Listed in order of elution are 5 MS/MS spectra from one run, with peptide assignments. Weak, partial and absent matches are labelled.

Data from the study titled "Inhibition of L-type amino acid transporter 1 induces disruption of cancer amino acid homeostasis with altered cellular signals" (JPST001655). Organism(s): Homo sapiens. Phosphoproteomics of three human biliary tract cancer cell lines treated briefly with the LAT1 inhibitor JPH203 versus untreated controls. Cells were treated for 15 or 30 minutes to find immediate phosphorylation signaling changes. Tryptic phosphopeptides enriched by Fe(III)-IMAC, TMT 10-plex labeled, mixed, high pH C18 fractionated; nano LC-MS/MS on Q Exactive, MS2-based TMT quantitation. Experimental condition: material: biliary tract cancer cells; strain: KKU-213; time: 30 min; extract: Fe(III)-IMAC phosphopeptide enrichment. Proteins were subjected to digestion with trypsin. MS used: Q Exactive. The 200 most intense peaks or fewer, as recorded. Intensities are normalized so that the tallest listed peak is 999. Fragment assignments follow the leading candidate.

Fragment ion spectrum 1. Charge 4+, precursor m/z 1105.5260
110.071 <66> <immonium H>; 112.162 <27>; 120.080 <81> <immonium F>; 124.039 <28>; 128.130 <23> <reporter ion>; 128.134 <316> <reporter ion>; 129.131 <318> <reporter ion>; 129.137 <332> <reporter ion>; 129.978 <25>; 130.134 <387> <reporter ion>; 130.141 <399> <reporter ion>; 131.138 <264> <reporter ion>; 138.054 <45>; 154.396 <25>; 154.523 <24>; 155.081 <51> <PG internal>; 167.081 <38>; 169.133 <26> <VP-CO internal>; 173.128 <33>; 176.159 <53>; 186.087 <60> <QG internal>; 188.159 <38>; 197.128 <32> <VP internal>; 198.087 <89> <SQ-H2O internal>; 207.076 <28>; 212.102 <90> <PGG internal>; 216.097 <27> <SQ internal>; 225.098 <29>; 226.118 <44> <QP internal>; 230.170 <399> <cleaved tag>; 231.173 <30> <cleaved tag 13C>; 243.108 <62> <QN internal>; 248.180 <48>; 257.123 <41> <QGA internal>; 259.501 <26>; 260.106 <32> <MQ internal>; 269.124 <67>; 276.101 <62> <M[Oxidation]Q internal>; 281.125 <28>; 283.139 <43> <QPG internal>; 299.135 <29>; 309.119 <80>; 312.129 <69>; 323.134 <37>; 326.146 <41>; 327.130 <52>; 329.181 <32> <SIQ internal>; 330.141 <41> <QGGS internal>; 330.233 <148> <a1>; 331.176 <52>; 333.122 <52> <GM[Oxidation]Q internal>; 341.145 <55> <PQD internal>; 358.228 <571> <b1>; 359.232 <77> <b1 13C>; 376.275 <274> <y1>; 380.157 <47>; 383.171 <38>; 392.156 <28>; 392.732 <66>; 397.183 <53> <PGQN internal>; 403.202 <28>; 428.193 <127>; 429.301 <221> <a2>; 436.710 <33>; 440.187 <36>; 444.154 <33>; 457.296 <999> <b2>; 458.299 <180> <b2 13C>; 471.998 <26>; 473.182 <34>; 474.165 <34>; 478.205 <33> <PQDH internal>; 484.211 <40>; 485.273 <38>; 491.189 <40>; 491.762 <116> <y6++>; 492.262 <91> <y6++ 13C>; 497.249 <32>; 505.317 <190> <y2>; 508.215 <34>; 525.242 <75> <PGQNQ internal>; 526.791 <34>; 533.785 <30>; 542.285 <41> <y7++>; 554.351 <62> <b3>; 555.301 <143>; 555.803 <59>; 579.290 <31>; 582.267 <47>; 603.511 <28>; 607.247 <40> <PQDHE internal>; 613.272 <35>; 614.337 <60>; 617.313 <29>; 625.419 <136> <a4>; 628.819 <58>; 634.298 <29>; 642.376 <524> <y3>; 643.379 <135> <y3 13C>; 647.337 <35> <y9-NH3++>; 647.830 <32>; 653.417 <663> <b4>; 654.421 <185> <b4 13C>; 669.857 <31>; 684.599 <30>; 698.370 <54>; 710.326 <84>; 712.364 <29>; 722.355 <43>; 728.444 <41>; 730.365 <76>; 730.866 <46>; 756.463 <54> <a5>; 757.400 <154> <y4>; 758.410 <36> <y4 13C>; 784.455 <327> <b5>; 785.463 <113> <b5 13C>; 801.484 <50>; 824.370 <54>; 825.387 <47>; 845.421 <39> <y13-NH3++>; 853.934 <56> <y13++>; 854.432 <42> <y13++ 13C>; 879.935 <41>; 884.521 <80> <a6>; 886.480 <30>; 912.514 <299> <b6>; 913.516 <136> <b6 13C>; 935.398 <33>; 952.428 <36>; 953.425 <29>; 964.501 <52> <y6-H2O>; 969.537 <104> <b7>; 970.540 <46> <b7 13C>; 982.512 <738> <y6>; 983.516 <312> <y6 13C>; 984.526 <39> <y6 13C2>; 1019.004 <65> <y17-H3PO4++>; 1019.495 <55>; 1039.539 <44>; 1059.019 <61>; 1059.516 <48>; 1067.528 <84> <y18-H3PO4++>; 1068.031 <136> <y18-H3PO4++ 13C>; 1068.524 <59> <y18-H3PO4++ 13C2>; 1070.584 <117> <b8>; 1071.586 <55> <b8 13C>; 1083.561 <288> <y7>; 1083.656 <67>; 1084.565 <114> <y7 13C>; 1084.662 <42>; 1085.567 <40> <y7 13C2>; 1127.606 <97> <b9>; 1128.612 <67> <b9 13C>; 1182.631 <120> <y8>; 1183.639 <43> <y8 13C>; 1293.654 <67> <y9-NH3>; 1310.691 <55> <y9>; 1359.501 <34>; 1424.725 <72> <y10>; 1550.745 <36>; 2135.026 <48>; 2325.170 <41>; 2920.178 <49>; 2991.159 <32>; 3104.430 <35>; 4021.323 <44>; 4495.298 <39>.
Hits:
1. [TMT6plex]-QVPVMQGTGM[Oxidation]QGASIQGGSQPGGFS[Phospho]PGQNQVTPQDHEK[TMT6plex], 98%
Mods: a TMT 6/10/11-plex tag on the N-terminus, oxidation on M10, phosphorylation on S25 and a TMT 6/10/11-plex tag on K38
Monoisotopic mass: 4418.0826 Da

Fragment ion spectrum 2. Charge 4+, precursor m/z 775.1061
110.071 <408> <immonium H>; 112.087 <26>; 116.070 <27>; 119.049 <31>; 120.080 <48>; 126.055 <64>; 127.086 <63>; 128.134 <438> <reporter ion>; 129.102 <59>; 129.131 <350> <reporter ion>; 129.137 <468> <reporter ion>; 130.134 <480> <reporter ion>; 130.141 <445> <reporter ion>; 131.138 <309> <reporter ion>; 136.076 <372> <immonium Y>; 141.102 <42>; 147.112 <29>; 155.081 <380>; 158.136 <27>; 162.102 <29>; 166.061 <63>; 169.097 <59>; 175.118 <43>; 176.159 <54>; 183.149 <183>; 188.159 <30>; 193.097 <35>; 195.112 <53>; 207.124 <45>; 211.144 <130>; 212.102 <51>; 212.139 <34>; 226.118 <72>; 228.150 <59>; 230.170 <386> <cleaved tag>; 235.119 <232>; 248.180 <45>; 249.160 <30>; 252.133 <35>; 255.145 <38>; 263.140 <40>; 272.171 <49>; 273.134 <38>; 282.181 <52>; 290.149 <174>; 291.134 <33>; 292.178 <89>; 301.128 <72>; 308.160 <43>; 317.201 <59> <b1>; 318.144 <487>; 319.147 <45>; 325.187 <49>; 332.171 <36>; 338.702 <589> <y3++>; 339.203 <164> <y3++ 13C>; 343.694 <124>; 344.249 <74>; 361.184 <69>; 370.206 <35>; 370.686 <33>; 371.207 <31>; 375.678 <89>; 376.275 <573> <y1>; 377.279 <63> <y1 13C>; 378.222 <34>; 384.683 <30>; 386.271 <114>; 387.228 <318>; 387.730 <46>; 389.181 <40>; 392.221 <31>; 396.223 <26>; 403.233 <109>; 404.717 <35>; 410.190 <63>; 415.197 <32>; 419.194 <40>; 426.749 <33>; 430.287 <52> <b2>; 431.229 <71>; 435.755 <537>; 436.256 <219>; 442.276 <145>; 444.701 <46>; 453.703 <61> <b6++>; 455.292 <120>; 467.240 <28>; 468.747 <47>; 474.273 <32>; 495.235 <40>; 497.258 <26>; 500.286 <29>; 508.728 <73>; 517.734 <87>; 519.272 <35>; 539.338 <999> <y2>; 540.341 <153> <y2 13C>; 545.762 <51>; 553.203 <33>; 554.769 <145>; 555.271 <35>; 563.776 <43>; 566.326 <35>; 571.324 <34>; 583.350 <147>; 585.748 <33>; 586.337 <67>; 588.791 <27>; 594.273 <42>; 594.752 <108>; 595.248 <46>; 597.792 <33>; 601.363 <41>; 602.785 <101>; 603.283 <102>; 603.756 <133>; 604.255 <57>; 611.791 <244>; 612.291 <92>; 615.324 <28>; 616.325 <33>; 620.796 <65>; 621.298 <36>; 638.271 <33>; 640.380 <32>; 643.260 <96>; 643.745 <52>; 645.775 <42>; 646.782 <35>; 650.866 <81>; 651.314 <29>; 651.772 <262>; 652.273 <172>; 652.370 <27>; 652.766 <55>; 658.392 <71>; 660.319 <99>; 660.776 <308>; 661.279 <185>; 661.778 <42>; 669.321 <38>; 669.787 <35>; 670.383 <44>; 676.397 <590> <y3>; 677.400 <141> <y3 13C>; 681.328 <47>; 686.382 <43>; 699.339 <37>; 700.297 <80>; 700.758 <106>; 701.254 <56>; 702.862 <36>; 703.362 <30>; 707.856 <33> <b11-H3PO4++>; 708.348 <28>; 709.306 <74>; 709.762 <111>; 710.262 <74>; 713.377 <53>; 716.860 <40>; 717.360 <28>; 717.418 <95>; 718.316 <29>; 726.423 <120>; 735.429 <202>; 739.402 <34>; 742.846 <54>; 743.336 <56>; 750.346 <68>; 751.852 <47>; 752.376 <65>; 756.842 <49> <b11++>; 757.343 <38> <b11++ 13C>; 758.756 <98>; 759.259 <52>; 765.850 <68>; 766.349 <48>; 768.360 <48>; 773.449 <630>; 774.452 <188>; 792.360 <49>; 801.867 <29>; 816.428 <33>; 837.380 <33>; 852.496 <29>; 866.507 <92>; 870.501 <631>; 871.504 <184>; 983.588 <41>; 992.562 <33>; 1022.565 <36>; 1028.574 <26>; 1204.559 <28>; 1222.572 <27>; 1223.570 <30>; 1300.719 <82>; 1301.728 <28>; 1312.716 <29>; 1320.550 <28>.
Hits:
1. [TMT6plex]-SIS[Phospho]DGHSWHVPDSPSC[Carbamidomethyl]PEHHYK[TMT6plex], 65%
2. [TMT6plex]-SISDGHS[Phospho]WHVPDSPSC[Carbamidomethyl]PEHHYK[TMT6plex], 20%

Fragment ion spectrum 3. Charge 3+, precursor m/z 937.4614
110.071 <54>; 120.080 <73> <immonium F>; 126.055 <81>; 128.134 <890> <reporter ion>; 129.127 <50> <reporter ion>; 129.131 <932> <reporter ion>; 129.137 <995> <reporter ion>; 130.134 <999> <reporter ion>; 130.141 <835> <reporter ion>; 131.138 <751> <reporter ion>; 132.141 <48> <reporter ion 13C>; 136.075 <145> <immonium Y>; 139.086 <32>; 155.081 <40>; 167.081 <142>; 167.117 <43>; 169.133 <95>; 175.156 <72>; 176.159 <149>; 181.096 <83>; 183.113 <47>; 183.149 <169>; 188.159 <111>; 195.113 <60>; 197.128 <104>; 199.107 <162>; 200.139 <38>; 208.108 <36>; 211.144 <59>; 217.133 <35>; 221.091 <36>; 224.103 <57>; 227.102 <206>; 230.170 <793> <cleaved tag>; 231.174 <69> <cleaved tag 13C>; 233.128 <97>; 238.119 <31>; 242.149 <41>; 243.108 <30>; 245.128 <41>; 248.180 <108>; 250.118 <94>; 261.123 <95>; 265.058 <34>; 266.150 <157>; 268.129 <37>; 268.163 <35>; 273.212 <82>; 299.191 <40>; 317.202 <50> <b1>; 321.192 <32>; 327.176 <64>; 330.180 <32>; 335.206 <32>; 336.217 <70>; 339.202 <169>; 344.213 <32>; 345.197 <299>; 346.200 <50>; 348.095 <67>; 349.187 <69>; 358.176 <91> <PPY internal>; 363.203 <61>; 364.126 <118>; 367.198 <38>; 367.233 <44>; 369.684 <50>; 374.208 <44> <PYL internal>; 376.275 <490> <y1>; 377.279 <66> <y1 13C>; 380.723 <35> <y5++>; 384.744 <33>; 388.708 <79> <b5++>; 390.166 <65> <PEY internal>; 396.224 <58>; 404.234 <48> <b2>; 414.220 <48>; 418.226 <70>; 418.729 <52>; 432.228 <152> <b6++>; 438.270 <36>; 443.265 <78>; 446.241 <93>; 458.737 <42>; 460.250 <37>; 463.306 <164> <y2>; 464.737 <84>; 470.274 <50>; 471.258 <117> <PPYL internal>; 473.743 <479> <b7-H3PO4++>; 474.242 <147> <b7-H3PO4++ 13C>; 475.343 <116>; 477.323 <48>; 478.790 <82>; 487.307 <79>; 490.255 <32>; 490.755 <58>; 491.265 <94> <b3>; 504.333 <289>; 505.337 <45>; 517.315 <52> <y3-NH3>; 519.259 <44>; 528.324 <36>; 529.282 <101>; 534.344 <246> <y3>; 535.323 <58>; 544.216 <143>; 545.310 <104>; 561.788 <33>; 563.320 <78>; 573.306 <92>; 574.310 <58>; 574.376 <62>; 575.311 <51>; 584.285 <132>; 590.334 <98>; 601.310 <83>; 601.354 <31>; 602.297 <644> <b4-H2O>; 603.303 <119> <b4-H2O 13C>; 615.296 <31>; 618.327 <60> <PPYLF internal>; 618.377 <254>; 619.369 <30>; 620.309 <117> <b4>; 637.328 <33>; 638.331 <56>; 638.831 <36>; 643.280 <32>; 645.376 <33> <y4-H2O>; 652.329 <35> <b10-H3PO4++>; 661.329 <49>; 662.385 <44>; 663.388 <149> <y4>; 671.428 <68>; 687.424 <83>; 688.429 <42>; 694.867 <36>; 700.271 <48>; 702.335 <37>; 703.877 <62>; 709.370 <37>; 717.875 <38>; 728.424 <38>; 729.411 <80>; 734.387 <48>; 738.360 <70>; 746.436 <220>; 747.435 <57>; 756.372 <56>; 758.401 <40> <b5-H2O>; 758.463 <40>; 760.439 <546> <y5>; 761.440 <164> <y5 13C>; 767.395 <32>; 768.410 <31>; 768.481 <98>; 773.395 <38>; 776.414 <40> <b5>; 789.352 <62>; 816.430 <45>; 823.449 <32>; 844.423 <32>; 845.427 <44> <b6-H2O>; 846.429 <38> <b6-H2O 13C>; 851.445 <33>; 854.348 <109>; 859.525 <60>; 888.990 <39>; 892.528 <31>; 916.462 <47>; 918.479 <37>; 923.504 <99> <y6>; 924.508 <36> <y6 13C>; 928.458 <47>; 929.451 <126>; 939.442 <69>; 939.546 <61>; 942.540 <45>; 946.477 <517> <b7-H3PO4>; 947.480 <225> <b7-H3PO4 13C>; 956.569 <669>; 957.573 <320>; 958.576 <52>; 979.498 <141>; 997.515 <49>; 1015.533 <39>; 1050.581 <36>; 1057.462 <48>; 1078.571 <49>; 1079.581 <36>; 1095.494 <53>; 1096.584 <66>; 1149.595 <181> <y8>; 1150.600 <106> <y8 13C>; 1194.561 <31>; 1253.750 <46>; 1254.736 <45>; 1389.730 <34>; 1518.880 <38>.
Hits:
1. [TMT6plex]-SSSERST[Phospho]PPYLFPEYPEASK[TMT6plex], 90%
2. [TMT6plex]-SSSERS[Phospho]TPPYLFPEYPEASK[TMT6plex], 5%
Mods: a TMT 6/10/11-plex tag on the N-terminus, phosphorylation on T7 and a TMT 6/10/11-plex tag on K20
Monoisotopic mass: 2809.3617 Da

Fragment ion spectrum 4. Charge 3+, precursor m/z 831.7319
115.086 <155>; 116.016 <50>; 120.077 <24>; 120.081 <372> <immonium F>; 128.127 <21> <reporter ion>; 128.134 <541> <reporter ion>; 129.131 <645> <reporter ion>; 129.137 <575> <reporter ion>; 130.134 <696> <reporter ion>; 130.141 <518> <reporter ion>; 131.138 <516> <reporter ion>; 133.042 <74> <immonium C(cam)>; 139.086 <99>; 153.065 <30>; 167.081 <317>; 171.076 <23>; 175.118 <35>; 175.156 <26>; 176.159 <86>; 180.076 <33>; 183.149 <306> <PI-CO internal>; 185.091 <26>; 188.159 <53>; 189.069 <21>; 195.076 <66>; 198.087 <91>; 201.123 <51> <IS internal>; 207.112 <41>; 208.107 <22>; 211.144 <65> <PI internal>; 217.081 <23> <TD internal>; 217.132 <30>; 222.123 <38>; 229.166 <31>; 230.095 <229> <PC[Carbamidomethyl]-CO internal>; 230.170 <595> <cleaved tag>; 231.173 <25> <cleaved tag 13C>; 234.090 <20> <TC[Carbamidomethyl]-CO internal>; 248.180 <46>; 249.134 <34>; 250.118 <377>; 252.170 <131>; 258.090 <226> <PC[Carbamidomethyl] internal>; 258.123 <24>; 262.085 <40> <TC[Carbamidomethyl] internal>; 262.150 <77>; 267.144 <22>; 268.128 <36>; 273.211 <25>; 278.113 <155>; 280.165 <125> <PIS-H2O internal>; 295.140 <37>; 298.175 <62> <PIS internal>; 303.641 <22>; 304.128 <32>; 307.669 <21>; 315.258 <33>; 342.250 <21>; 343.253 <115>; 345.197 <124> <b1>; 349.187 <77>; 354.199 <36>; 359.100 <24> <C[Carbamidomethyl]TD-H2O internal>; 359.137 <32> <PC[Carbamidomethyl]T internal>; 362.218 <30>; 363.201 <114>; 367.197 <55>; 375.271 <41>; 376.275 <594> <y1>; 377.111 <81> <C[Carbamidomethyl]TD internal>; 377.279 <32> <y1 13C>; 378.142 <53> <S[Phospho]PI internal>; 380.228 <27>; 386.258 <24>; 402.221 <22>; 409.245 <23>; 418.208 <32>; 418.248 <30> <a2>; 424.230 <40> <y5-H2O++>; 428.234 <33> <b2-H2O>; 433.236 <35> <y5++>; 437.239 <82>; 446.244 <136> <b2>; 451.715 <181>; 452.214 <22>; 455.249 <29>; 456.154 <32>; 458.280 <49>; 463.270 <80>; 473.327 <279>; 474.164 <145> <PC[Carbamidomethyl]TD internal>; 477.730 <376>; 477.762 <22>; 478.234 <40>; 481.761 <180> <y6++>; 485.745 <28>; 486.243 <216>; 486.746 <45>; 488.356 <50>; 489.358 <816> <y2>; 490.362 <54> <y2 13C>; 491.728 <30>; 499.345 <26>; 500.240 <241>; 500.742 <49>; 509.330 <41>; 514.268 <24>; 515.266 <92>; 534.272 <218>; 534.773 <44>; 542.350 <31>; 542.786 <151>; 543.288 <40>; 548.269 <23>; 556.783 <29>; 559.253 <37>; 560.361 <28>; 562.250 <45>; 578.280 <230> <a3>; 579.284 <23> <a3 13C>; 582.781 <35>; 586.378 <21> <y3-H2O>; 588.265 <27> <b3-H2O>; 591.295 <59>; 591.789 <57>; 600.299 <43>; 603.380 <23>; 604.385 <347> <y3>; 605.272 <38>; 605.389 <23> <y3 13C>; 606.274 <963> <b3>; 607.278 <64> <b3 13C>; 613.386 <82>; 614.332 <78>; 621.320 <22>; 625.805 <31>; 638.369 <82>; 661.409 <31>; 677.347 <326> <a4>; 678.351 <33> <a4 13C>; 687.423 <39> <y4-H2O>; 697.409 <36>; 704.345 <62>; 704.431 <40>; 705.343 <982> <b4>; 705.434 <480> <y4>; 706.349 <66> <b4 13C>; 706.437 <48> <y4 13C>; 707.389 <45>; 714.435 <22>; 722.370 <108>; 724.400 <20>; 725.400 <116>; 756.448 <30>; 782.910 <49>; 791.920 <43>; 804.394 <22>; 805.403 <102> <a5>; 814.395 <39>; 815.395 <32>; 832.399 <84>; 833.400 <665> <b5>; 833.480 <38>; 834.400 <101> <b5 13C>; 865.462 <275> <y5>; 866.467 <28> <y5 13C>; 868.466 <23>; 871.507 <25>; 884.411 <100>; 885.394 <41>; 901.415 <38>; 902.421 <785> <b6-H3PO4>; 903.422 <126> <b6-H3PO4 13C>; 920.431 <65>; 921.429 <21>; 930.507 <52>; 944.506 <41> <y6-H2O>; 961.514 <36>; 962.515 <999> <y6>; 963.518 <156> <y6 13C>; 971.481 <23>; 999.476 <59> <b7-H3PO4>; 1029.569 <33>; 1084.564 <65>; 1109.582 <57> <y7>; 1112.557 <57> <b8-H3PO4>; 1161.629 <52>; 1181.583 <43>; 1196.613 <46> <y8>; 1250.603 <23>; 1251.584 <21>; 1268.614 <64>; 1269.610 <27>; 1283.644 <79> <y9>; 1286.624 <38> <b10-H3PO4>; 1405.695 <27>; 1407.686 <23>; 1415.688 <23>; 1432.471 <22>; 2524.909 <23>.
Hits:
1. [TMT6plex]-DTC[Carbamidomethyl]VQS[Phospho]PISSFPC[Carbamidomethyl]TDLK[TMT6plex], 99%
Mods: a TMT 6/10/11-plex tag on the N-terminus, carbamidomethylation on C3, phosphorylation on S6, carbamidomethylation on C13 and a TMT 6/10/11-plex tag on K17
Monoisotopic mass: 2492.1734 Da
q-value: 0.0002

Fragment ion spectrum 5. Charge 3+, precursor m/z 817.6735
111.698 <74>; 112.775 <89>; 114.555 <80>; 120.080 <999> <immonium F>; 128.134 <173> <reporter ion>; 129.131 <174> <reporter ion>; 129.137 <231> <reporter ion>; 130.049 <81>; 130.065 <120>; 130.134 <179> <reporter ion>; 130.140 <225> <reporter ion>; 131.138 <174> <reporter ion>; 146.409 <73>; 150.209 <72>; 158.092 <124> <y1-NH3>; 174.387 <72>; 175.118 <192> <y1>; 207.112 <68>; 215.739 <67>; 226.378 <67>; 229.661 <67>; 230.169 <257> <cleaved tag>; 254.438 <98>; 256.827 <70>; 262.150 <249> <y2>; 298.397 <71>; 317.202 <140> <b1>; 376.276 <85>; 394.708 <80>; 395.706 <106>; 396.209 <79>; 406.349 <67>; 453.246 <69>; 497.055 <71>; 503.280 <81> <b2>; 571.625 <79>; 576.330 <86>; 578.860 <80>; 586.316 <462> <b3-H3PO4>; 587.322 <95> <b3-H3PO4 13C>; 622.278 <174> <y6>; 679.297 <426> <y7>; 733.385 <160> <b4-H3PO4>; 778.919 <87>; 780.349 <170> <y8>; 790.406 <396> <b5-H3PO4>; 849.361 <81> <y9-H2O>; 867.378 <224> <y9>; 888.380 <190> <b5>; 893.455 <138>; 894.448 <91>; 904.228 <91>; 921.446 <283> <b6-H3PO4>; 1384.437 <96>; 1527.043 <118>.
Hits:
1. [TMT6plex]-SWT[Phospho]FGMFSDSESTGGSSESR, 99%
Mods: a TMT 6/10/11-plex tag on the N-terminus and phosphorylation on T3
Monoisotopic mass: 2449.9936 Da
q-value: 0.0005